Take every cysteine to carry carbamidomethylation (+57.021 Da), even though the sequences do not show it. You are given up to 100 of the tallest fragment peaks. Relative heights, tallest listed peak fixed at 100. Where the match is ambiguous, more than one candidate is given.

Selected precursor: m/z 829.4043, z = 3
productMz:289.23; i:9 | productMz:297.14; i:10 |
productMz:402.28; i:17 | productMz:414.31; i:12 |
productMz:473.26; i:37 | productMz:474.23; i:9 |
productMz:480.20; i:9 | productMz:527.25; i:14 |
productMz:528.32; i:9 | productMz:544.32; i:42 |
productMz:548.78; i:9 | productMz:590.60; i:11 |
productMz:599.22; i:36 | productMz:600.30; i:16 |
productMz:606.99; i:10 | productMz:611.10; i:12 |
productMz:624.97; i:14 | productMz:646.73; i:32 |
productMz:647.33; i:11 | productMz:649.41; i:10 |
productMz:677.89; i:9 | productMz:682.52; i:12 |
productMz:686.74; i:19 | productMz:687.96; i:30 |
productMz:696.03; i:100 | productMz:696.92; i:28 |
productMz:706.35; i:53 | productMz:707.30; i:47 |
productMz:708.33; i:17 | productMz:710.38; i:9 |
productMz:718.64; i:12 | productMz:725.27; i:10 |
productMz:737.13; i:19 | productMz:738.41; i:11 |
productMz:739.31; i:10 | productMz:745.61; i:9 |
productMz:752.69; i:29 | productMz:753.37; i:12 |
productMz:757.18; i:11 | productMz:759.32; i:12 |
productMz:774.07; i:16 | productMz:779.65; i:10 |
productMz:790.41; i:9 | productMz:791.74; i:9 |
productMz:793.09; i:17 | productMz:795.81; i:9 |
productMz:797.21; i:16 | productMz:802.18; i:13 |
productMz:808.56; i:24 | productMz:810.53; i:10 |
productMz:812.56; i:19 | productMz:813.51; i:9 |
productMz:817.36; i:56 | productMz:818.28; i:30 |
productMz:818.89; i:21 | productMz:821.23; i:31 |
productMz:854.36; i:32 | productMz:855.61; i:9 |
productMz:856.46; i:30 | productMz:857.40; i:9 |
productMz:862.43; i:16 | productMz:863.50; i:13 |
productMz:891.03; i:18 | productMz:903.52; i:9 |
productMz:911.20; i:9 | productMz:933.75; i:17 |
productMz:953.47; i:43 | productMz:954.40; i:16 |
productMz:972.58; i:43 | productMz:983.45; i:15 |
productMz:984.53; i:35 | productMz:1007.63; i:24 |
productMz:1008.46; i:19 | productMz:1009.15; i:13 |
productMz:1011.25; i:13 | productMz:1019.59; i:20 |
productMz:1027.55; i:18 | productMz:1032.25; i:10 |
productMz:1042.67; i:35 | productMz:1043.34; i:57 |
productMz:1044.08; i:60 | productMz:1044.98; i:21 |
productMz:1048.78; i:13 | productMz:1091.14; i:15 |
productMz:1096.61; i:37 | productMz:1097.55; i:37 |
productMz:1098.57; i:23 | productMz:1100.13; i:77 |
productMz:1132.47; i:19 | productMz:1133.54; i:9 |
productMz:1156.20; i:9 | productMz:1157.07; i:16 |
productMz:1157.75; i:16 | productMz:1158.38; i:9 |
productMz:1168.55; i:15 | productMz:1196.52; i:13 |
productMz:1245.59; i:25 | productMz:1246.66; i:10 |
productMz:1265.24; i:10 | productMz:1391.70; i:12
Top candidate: (ac)-ATDHAKPPSASDAVLEM(ox)YAAINR
Estimated confidence: likely
Alternative assignments: ATDHAK(ac)PPSASDAVLEM(ox)YAAINR (long shot)
Source protein: SnoaL-like domain-containing protein (KP509_03G079900, A0A8T2V1F9)
Neutral mass: 2485.191 Da
Annotation, assuming the first:
289.23 y2
402.28 y3
473.26 y4
527.25 y5-NH3
544.32 y5
548.78 y9++
646.73 b13++
696.03 b14++
817.36 b16++
854.36 y7
862.43 y16++
911.20 y17++
983.45 y8
1007.63 b19++
1043.34 b20++
1096.61 y9

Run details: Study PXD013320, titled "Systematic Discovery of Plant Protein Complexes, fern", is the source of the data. The material is from Ceratopteris richardii. The sample: run type: fraction series; material: frond extract; extract: native extract, size exclusion chromatography. enzyme=trypsin. Instrument = Orbitrap Fusion. Fragment tolerance: 0.5 m/z.